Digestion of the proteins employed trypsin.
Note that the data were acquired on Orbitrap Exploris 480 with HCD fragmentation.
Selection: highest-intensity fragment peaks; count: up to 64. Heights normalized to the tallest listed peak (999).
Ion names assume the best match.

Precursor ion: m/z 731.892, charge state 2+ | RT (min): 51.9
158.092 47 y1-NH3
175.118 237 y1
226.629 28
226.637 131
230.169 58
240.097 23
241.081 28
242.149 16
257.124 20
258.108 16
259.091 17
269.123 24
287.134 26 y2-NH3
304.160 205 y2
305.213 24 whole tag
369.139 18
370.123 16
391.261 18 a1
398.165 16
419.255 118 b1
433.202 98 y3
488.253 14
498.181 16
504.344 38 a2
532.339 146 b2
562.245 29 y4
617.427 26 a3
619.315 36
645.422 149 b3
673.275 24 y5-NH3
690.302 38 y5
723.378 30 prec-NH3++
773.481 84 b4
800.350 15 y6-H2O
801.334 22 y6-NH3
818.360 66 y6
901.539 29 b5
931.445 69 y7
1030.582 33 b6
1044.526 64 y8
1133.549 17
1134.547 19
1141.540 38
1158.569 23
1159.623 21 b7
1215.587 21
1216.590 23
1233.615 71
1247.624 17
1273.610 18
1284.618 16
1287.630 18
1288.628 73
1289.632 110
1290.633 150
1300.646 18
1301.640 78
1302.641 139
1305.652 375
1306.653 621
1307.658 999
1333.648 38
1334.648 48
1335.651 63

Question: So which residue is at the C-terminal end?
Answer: Arginine (R)

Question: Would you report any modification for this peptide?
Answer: Yes, as follows: a TMTpro tag on the N-terminus.

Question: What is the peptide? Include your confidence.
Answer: [TMTpro]-NLLQQEEER (99%)

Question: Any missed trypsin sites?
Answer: Missed cleavages: none.